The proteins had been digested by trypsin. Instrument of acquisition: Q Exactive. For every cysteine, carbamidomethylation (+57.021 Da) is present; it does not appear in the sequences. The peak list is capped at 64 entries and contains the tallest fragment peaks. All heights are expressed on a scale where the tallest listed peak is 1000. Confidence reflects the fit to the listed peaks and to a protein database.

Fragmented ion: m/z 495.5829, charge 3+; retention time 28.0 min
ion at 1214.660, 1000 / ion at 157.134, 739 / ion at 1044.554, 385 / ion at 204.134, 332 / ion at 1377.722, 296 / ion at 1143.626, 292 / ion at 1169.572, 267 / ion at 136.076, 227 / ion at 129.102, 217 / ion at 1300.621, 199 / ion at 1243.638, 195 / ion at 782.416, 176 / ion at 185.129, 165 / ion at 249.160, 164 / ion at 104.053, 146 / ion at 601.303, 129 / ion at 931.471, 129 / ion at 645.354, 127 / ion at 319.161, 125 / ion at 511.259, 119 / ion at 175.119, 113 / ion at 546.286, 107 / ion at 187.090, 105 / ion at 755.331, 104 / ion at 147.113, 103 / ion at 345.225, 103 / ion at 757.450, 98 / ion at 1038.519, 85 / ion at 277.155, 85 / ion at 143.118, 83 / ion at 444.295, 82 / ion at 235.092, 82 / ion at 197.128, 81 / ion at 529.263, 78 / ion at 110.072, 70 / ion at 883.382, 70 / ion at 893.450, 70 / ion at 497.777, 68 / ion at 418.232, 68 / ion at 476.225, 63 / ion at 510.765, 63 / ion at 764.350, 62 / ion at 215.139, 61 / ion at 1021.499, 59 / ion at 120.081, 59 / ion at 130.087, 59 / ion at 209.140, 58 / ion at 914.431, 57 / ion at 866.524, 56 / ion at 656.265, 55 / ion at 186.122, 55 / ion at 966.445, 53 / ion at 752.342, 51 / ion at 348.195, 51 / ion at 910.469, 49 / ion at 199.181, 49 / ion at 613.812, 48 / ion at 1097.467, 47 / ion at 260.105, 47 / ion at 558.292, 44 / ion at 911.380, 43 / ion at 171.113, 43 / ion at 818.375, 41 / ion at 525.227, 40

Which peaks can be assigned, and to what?
imm. M 104.053, imm. H 110.072, y1-18 129.102, y1-17 130.087, y1 147.113, a2 157.134, b2 185.129, y2-18 186.122, y2 204.134, y3 319.161, y4 418.232, y9-18^2+ 510.765, y9-17^2+ 511.259, internal MQQH 525.227, y5-17 529.263, y5 546.286, y6 645.354, y7 782.416, y8-17 893.450, y8 910.469, y9-17 1021.499, y9 1038.519, y10 1169.572, y11 1300.621

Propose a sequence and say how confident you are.
AIMMQQHVQVDGK [0.99]

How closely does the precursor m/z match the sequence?
Calculated m/z 495.5831 implies an error of -0.5 ppm.

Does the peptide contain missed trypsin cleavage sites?
It has none.